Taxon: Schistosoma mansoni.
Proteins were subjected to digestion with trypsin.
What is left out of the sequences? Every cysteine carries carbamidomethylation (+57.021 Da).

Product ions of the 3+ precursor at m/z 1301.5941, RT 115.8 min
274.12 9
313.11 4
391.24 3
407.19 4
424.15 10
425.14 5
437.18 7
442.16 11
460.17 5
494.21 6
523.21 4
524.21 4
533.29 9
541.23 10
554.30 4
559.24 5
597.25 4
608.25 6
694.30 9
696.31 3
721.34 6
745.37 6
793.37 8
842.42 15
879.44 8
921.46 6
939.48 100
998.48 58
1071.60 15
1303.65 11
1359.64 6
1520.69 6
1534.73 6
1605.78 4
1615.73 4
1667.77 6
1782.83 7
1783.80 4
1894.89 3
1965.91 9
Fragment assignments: 939.48 is y9 | 842.42 is y8 | 442.16 is b4-H2O | 541.23 is b5-H2O | 533.29 is y5 | 921.46 is y9-H2O | 745.37 is y7 | 559.24 is b5 | 460.17 is b4 | 597.25 is PPDSAE internal | 407.19 is PPPD internal | 391.24 is VPPP internal
Best match: ENDTVVNQTQDSNTTSTDFEVVEHSSVPPPDSAEVK (0.60)
Neutral mass: 3901.760 Da